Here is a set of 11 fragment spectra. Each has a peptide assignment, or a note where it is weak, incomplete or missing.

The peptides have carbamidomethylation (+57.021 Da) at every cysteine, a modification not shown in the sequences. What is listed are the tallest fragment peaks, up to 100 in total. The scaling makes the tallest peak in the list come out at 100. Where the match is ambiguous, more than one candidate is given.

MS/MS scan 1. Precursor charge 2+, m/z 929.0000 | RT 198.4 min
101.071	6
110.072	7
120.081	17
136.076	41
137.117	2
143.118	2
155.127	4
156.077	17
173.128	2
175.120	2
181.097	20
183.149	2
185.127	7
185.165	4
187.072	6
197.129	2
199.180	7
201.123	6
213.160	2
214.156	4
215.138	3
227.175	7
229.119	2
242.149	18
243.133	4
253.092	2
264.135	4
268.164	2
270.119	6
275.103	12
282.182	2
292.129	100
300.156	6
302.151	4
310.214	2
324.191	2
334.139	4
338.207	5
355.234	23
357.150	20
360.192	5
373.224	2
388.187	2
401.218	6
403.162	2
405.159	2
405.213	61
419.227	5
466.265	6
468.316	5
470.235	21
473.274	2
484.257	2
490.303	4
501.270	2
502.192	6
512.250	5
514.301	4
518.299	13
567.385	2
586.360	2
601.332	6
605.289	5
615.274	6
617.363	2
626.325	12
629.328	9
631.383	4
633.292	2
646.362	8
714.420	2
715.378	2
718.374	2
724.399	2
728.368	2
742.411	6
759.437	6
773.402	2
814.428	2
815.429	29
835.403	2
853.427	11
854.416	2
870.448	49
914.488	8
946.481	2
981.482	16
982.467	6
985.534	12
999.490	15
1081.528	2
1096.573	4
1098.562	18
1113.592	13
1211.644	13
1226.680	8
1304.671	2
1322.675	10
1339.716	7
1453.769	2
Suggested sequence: YQLLQLVEPFGVISNH, very high, 99%
Residues whose order the peaks leave open: Y1-Q2, G11-V12
Identified fragments: 156.08 [y1 +H], 270.12 [y2 +N], 357.15 [y3 +S], 470.24 [y4 +I], 626.33 [y6 +GV], 773.40 [y7 +F], 870.45 [y8 +P], 999.49 [y9 +E], 1098.56 [y10 +V], 1211.64 [y11 +L], 1339.72 [y12 +Q], 292.13 [b2 +YQ], 405.21 [b3 +L], 518.30 [b4 +L], 646.36 [b5 +Q], 759.44 [b6 +L], 253.09 [y2-NH3], 853.43 [y8-NH3], 981.48 [y9-H2O], 982.47 [y9-NH3], 1081.53 [y10-NH3], 1322.68 [y12-NH3], 718.37 [y13-NH3 2+], 275.10 [b2-NH3], 388.19 [b3-NH3], 501.27 [b4-NH3], 629.33 [b5-NH3], 742.41 [b6-NH3], 264.14 [a2], 490.30 [a4], 173.13 [int. IS-CO], 185.17 [int. LV-CO], 199.18 [int. LL-CO], 201.12 [int. IS], 213.16 [int. LV], 214.16 [int. QL-CO], 227.18 [int. LL], 229.12 [int. VE], 242.15 [int. QL], 302.15 [int. PFG], 355.23 [int. QLL], 401.22 [int. PFGV], 468.32 [int. LLQL], 514.30 [int. PFGVI], 601.33 [int. PFGVIS], 101.07 [immonium Q], 110.07 [immonium H], 120.08 [immonium F], 136.08 [immonium Y]

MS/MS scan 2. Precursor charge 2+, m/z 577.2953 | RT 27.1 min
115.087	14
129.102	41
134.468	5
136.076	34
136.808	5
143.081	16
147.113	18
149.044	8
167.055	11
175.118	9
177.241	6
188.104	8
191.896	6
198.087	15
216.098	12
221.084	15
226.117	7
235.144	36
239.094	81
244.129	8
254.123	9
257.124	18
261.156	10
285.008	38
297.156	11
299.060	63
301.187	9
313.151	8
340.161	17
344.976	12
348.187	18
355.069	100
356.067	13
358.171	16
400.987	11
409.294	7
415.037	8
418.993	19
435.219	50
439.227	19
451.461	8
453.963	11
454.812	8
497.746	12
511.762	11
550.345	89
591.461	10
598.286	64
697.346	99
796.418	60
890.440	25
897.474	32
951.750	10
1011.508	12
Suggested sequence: AANTVVYSSNK, very high, 99%
Residues whose order the peaks leave open: none
Identified fragments: 147.11 [y1 +K], 261.16 [y2 +N], 348.19 [y3 +S], 435.22 [y4 +S], 598.29 [y5 +Y], 697.35 [y6 +V], 796.42 [y7 +V], 897.47 [y8 +T], 1011.51 [y9 +N], 143.08 [b2 +AA], 257.12 [b3 +N], 358.17 [b4 +T], 129.10 [y1-H2O], 244.13 [y2-NH3], 497.75 [y9-NH3 2+], 340.16 [b4-H2O], 439.23 [b5-H2O], 115.09 [a2], 188.10 [int. NT-CO], 198.09 [int. NT-H2O], 216.10 [int. NT], 136.08 [immonium Y]

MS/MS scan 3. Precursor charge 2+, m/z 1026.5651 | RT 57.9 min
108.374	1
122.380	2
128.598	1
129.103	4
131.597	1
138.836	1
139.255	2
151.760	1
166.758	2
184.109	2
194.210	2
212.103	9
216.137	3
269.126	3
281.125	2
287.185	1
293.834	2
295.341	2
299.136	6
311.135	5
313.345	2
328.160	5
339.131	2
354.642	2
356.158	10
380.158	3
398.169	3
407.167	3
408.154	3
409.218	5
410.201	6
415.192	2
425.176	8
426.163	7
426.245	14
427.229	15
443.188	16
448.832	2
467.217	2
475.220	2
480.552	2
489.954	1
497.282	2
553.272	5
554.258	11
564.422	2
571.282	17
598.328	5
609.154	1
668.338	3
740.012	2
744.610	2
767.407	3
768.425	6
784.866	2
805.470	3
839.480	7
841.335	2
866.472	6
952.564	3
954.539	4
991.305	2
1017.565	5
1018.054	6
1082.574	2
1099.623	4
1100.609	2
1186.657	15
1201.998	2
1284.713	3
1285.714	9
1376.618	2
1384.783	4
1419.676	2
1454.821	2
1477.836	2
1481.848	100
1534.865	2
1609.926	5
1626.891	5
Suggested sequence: SGPNSKPVVSFIAGLTAPPGR, very high, 99%
Residues whose order the peaks leave open: S1-G2, P3-N4, G14-L15, P18-R21
Identified fragments: 426.25 [y4], 497.28 [y5 +A], 598.33 [y6 +T], 768.43 [y8 +GL], 839.48 [y9 +A], 952.56 [y10 +I], 1099.62 [y11 +F], 1186.66 [y12 +S], 1285.71 [y13 +V], 1384.78 [y14 +V], 1481.85 [y15 +P], 1609.93 [y16 +K], 805.47 [y16 2+], 954.54 [y19 2+ +PNS], 356.16 [b4], 443.19 [b5 +S], 571.28 [b6 +K], 668.34 [b7 +P], 767.41 [b8 +V], 866.47 [b9 +V], 1284.71 [b13], 1454.82 [b15 +GL], 1626.89 [b17 +TA], 409.22 [y4-NH3], 339.13 [b4-NH3], 425.18 [b5-H2O], 426.16 [b5-NH3], 553.27 [b6-H2O], 554.26 [b6-NH3], 1082.57 [b11-H2O], 328.16 [a4], 415.19 [a5], 1017.57 [p-H2O 2+], 1018.05 [p-NH3 2+], 184.11 [int. PN-CO], 212.10 [int. PN], 269.13 [int. GPN], 281.13 [int. PNS-H2O], 299.14 [int. PNS], 427.23 [int. PNSK]

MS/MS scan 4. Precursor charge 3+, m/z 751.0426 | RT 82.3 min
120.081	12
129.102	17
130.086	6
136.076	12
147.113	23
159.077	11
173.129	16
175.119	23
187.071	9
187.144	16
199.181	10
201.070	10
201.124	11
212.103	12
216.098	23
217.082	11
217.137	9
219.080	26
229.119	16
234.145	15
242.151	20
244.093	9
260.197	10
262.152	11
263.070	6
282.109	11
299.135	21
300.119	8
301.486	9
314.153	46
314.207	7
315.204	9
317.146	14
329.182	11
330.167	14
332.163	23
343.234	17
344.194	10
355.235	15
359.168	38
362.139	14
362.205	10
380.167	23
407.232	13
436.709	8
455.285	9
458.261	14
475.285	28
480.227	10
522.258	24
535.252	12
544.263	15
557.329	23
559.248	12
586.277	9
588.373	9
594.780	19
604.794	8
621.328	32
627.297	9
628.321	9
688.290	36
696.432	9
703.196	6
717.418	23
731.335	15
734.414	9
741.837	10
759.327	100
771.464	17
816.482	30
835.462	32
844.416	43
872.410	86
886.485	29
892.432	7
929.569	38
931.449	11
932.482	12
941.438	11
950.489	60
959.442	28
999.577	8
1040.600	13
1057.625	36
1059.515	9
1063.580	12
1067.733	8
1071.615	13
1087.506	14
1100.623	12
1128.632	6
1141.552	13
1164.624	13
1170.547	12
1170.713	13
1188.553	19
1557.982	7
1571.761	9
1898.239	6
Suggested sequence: SRDAEEAISQTIDTIVDM[+15.9949]IK, very high, 99%
Residues whose order the peaks leave open: S1-D3, A4-E5
Identified fragments: 147.11 [y1 +K], 260.20 [y2 +I], 407.23 [y3 +M[+15.9949]], 522.26 [y4 +D], 621.33 [y5 +V], 734.41 [y6 +I], 835.46 [y7 +T], 950.49 [y8 +D], 1063.58 [y9 +I], 1164.62 [y10 +T], 359.17 [b3 +SRD], 559.25 [b5 +AE], 688.29 [b6 +E], 759.33 [b7 +A], 380.17 [b7 2+], 872.41 [b8 +I], 436.71 [b8 2+], 959.44 [b9 +S], 480.23 [b9 2+], 1087.51 [b10 +Q], 1188.55 [b11 +T], 594.78 [b11 2+], 129.10 [y1-H2O], 130.09 [y1-NH3], 343.23 [y3-CH4SO], 458.26 [y4-CH4SO], 557.33 [y5-CH4SO], 771.46 [y7-CH4SO], 886.49 [y8-CH4SO], 932.48 [y8-H2O], 999.58 [y9-CH4SO], 1100.62 [y10-CH4SO], 941.44 [b9-H2O], 535.25 [b10-H2O 2+], 1170.55 [b11-H2O], 731.34 [a7], 844.42 [a8], 931.45 [a9], 1059.52 [a10], 159.08 [int. DA-CO], 173.13 [int. IS-CO], 187.07 [int. DA], 201.12 [int. IS], 216.10 [int. SQ], 217.08 [int. DT], 229.12 [int. ID], 263.07 [int. DM[+15.9949]], 299.14 [int. SQT-H2O], 314.21 [int. TIV], 317.15 [int. SQT], 329.18 [int. ISQ], 330.17 [int. TID], 362.14 [int. VDM[+15.9949]]

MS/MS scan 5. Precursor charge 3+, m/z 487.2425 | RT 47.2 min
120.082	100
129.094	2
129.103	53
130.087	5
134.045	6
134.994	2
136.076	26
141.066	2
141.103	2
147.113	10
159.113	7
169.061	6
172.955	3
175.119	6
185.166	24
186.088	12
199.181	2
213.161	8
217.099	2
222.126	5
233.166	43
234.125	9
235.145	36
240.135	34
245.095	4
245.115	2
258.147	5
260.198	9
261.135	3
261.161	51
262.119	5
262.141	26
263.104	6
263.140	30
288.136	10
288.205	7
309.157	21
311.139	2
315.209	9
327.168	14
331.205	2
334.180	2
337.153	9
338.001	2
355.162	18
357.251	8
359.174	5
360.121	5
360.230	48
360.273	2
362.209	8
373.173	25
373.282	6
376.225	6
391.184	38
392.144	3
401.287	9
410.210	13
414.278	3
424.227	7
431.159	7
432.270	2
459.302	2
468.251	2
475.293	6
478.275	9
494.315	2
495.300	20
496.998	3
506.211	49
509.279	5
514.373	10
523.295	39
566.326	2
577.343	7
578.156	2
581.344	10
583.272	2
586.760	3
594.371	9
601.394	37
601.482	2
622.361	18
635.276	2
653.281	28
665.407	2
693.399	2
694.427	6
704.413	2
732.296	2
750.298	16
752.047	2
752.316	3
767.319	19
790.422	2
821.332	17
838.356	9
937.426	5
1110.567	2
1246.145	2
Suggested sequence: FLVYVANFDEKD, very high, 99%
Residues whose order the peaks leave open: F1-L2
Identified fragments: 134.05 [y1 +D], 262.14 [y2 +K], 391.18 [y3 +E], 506.21 [y4 +D], 653.28 [y5 +F], 767.32 [y6 +N], 838.36 [y7 +A], 937.43 [y8 +V], 261.16 [b2 +FL], 360.23 [b3 +V], 523.30 [b4 +Y], 622.36 [b5 +V], 693.40 [b6 +A], 245.12 [y2-NH3], 373.17 [y3-H2O], 245.10 [y4-NH3 2+], 635.28 [y5-H2O], 750.30 [y6-NH3], 821.33 [y7-NH3], 790.42 [b7-NH3], 233.17 [a2], 495.30 [a4], 594.37 [a5], 665.41 [a6], 185.17 [int. LV-CO], 186.09 [int. AN], 213.16 [int. LV], 234.13 [int. NF-CO], 235.15 [int. VY-CO], 240.14 [int. EK-H2O], 258.15 [int. EK], 262.12 [int. NF], 263.10 [int. FD], 263.14 [int. VY], 334.18 [int. YVA], 362.21 [int. VYV], 376.23 [int. LVY], 392.14 [int. FDE], 475.29 [int. LVYV], 120.08 [immonium F], 136.08 [immonium Y]

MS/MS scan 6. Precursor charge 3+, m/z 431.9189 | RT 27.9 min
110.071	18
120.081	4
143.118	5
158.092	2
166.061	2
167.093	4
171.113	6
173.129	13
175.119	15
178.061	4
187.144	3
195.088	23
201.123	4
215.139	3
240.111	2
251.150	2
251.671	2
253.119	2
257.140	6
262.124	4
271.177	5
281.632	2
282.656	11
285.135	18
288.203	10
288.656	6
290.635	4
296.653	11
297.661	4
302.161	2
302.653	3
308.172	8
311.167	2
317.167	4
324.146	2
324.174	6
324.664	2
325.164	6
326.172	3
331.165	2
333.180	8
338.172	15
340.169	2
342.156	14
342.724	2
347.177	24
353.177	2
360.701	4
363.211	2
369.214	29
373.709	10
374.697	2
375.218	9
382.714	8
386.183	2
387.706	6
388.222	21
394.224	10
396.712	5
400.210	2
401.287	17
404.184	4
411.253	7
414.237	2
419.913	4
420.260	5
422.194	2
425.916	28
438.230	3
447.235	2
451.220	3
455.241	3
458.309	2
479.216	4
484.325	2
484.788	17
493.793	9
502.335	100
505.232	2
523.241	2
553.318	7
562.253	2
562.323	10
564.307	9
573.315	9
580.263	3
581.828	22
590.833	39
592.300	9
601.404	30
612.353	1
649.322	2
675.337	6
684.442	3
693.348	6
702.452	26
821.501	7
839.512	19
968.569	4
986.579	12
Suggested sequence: LGHFHTVTLLR, very high, 99%
Residues whose order the peaks leave open: none
Identified fragments: 175.12 [y1 +R], 288.20 [y2 +L], 401.29 [y3 +L], 502.34 [y4 +T], 251.67 [y4 2+], 601.40 [y5 +V], 702.45 [y6 +T], 839.51 [y7 +H], 420.26 [y7 2+], 986.58 [y8 +F], 493.79 [y8 2+], 562.32 [y9 2+ +H], 375.22 [y9 3+], 590.83 [y10 2+ +G], 394.22 [y10 3+], 171.11 [b2 +LG], 308.17 [b3 +H], 455.24 [b4 +F], 592.30 [b5 +H], 296.65 [b5 2+], 693.35 [b6 +T], 347.18 [b6 2+], 396.71 [b7 2+ +V], 447.24 [b8 2+ +T], 158.09 [y1-NH3], 271.18 [y2-NH3], 484.33 [y4-H2O], 684.44 [y6-H2O], 342.72 [y6-H2O 2+], 821.50 [y7-H2O], 411.25 [y7-H2O 2+], 968.57 [y8-H2O], 484.79 [y8-H2O 2+], 553.32 [y9-H2O 2+], 581.83 [y10-H2O 2+], 675.34 [b6-H2O], 338.17 [b6-H2O 2+], 387.71 [b7-H2O 2+], 438.23 [b8-H2O 2+], 143.12 [a2], 564.31 [a5], 425.92 [p-H2O 3+], 167.09 [int. GH-CO], 173.13 [int. TV-CO], 187.14 [int. TL-CO], 195.09 [int. GH], 201.12 [int. TV], 215.14 [int. TL], 257.14 [int. HF-CO], 285.14 [int. HF], 342.16 [int. GHF], 386.18 [int. FHT], 422.19 [int. HFH], 479.22 [int. GHFH], 523.24 [int. HFHT], 110.07 [immonium H], 120.08 [immonium F]

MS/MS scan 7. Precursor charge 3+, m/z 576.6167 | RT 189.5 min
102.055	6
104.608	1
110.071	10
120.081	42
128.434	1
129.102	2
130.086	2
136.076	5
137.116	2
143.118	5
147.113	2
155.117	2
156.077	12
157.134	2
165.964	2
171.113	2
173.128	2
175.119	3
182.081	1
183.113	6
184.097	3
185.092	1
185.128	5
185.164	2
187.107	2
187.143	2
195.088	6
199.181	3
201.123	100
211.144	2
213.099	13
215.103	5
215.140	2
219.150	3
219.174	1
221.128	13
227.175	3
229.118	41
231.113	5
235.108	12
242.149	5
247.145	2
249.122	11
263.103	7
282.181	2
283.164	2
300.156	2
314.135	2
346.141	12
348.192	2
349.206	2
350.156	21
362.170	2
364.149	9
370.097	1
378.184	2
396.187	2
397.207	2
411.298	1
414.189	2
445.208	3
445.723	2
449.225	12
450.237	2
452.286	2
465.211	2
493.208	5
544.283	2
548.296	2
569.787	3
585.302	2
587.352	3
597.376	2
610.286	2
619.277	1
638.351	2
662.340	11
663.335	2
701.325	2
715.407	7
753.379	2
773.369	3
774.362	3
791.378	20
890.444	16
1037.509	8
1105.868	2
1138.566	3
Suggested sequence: N[+0.9840]LVDFTFVENVVHGH, very high, 99%
Residues whose order the peaks leave open: N1-L2, V3-F5
Identified fragments: 156.08 [y1 +H], 213.10 [y2 +G], 350.16 [y3 +H], 449.23 [y4 +V], 548.30 [y5 +V], 662.34 [y6 +N], 791.38 [y7 +E], 396.19 [y7 2+], 890.44 [y8 +V], 445.72 [y8 2+], 1037.51 [y9 +F], 1138.57 [y10 +T], 569.79 [y10 2+], 229.12 [b2 +N[+0.9840]L], 195.09 [y2-H2O], 773.37 [y7-H2O], 774.36 [y7-NH3], 201.12 [a2], 187.11 [int. VD-CO], 215.10 [int. VD], 219.15 [int. FV-CO], 221.13 [int. FT-CO], 231.11 [int. FT-H2O], 235.11 [int. DF-CO], 247.15 [int. FV], 249.12 [int. FT], 263.10 [int. DF], 346.14 [int. DFT-H2O], 348.19 [int. TFV], 362.17 [int. VDF], 364.15 [int. DFT], 102.06 [immonium E], 110.07 [immonium H], 120.08 [immonium F]

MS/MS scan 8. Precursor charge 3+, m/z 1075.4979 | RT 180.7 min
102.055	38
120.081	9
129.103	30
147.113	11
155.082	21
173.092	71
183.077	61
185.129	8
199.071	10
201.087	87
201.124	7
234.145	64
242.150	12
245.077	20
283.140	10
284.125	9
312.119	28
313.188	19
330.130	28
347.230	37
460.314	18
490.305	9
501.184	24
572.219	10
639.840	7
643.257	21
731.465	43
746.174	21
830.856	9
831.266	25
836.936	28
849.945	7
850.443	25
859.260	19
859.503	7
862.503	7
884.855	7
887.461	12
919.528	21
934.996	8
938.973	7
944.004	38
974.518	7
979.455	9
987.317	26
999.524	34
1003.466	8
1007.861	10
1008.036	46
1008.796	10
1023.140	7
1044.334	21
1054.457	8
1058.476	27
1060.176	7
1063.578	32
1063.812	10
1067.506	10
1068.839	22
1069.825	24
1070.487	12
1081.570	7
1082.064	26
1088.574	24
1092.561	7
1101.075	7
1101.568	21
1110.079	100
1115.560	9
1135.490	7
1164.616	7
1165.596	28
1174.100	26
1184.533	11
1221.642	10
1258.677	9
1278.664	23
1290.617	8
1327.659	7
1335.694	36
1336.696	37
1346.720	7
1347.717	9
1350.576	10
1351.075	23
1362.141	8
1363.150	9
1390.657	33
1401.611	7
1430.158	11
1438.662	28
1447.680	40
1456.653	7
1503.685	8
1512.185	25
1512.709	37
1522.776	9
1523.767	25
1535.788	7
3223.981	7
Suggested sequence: [+42.0106]-AESCDCLQGFQLTHSLGGGTGSGMGTLLISK, low, 45%; alternatively [+42.0106]-AESCDCLQGFQLTHSLGGGTGSGMGTLLLSK, low, 45%
Leucine and isoleucine cannot be told apart here.
Identified fragments (first sequence): 147.11 [y1 +K], 234.15 [y2 +S], 347.23 [y3 +I], 460.31 [y4 +L], 731.47 [y7 +GTL], 862.50 [y8 +M], 919.53 [y9 +G], 1063.58 [y11 +GS], 1164.62 [y12 +T], 1221.64 [y13 +G], 1278.66 [y14 +G], 639.84 [y14 2+], 1335.69 [y15 +G], 836.94 [y18 2+ +HSL], 887.46 [y19 2+ +T], 944.00 [y20 2+ +L], 1008.04 [y21 2+ +Q], 1081.57 [y22 2+ +F], 1110.08 [y23 2+ +G], 1174.10 [y24 2+ +Q], 330.13 [b3 +[+42.0106]-AES], 129.10 [y1-H2O], 935.00 [y20-H2O 2+], 999.52 [y21-NH3 2+], 1101.08 [y23-H2O 2+], 1101.57 [y23-NH3 2+], 1165.60 [y24-NH3 2+], 312.12 [b3-H2O], 1069.83 [p-NH3 3+], 102.06 [immonium E], 120.08 [immonium F], 1336.70 [y15 isotope]

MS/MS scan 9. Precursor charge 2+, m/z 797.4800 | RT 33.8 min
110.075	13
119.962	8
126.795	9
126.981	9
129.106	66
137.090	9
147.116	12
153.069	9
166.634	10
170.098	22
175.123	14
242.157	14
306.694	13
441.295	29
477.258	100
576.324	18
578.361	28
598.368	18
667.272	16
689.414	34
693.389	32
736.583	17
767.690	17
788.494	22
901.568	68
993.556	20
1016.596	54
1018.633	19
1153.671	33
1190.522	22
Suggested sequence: KAKIHDIVLVGGSTR, low, 60%
Identified fragments: 1018.63 [b9]

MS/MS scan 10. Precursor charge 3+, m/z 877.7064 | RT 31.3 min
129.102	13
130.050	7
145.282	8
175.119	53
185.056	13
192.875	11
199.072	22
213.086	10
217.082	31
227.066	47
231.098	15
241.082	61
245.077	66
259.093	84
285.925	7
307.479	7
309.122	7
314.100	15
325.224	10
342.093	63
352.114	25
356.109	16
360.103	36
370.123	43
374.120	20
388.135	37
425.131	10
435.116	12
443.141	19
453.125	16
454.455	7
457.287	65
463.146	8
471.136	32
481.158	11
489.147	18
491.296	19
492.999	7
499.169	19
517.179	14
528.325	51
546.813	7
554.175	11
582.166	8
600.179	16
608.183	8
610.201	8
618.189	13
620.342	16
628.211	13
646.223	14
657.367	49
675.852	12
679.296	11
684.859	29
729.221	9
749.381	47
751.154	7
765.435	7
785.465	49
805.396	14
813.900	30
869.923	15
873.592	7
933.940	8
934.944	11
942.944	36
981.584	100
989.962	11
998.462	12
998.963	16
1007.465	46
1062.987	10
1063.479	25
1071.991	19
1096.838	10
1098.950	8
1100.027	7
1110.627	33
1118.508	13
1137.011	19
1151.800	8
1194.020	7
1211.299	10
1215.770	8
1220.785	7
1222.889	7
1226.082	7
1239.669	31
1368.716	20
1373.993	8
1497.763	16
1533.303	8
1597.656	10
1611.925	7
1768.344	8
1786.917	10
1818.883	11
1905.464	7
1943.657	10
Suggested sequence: EDDEEEEEEEEEEPVKEAPGKR, very high, 99%
Residues whose order the peaks leave open: E1-D2, P14-V15, P19-K21
Identified fragments: 175.12 [y1 +R], 457.29 [y4 +PGK], 528.33 [y5 +A], 657.37 [y6 +E], 785.47 [y7 +K], 981.58 [y9 +PV], 491.30 [y9 2+], 1110.63 [y10 +E], 1239.67 [y11 +E], 620.34 [y11 2+], 1368.72 [y12 +E], 684.86 [y12 2+], 1497.76 [y13 +E], 749.38 [y13 2+], 813.90 [y14 2+ +E], 942.94 [y16 2+ +EE], 1007.47 [y17 2+ +E], 1071.99 [y18 2+ +E], 1194.02 [y20 2+ +DE], 245.08 [b2 +ED], 360.10 [b3 +D], 489.15 [b4 +E], 618.19 [b5 +E], 546.81 [y10-H2O 2+], 675.85 [y12-H2O 2+], 805.40 [y14-NH3 2+], 933.94 [y16-H2O 2+], 998.46 [y17-H2O 2+], 1062.99 [y18-H2O 2+], 1063.48 [y18-NH3 2+], 227.07 [b2-H2O], 342.09 [b3-H2O], 471.14 [b4-H2O], 600.18 [b5-H2O], 729.22 [b6-H2O], 217.08 [a2], 231.10 [int. EE-CO], 241.08 [int. EE-H2O], 259.09 [int. EE], 325.22 [int. PVK], 356.11 [int. DEE-H2O], 370.12 [int. EEE-H2O], 374.12 [int. DEE], 388.14 [int. EEE], 517.18 [int. EEEE], 998.96 [y17-H2O 2+ isotope]

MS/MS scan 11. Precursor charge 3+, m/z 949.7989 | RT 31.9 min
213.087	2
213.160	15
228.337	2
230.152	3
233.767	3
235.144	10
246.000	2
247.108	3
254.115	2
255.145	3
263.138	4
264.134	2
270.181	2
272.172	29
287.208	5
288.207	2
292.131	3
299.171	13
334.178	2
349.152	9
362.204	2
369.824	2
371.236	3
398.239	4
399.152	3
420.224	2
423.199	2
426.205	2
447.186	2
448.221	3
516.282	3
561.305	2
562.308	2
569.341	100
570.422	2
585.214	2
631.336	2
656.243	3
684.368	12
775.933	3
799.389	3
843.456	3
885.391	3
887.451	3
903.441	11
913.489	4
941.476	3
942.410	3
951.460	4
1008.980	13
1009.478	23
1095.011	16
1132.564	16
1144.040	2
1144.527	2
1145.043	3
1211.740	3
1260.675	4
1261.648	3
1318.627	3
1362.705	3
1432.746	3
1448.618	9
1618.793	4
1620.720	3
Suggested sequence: VLGQYVGNPDGEGEATKGYLDDPTVPR, very high, 99%
Residues whose order the peaks leave open: V1-L2, V6-N8, P9-E12, G13-E14, A15-K17, G18-L20, P23-T24, P26-R27
Identified fragments: 272.17 [y2 +PR], 371.24 [y3 +V], 569.34 [y5 +PT], 684.37 [y6 +D], 799.39 [y7 +D], 1132.56 [y10 +GYL], 1432.75 [y13 +ATK], 1618.79 [y15 +GE], 1008.98 [y19 2+], 1144.04 [y22 2+ +VGN], 213.16 [b2 +VL], 270.18 [b3 +G], 398.24 [b4 +Q], 561.31 [b5 +Y], 255.15 [y2-NH3], 334.18 [y6-NH3 2+], 213.09 [int. PD], 230.15 [int. TK], 235.14 [int. YV-CO], 263.14 [int. YV], 264.13 [int. QY-CO], 292.13 [int. QY], 299.17 [int. LGQ], 349.15 [int. GQY], 399.15 [int. PDGE], 448.22 [int. GQYV], 585.21 [int. PDGEGE], 1009.48 [y19 2+ isotope]

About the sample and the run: Taxonomy: Homo sapiens. Fragmentation mode: HCD.